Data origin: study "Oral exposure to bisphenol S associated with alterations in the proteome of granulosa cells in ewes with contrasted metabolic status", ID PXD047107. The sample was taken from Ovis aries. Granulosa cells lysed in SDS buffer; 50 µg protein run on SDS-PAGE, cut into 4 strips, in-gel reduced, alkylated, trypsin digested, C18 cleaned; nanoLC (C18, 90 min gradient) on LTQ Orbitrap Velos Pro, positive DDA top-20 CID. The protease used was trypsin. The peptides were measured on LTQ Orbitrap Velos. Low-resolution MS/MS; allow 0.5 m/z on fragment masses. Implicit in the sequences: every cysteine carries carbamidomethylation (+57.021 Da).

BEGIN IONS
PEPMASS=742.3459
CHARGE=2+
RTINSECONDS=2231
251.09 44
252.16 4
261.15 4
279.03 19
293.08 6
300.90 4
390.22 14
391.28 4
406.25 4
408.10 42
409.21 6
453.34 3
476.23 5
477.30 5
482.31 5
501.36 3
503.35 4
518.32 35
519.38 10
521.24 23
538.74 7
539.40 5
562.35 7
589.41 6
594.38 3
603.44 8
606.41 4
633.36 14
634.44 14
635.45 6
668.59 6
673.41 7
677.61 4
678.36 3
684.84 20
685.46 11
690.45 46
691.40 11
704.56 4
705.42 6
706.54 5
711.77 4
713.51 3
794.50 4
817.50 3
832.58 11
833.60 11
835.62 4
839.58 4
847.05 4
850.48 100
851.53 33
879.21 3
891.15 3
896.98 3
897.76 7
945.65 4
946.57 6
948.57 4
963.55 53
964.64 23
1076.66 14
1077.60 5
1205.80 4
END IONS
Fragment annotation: 850.48 y7 | 963.55 y8 | 690.45 y6 | 251.09 a2 | 408.10 b3 | 518.32 y4 | 964.64 y8 M+1 | 521.24 b4 | 684.84 y11++ | 279.03 b2 | 1076.66 y9 | 634.44 b5 | 633.36 y5 | 390.22 b3-H2O | 691.40 y6 M+1 | 519.38 y4 M+1 | 603.44 y10++ | 673.41 y6-NH3 | 946.57 y8-NH3 | 635.45 b5 M+1 | 409.21 b3 M+1 | 482.31 y8++ | 1077.60 y9 M+1 | 606.41 a5 | 391.28 b3-H2O M+1 | 1205.80 y10 | 948.57 b8-H2O | 503.35 b4-H2O | 261.15 b2-H2O | 794.50 b6 | 501.36 y4-NH3
Possible identities: {"DYELLCGDNTRK": "confident"}
Chemical formula: C61H98N18O23S; Monoisotopic mass: 1482.6773 Da; Bond coverage: 8 of 11; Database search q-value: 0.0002; Neutral mass: 1482.677 Da; Order not shown by the fragments: N9-K12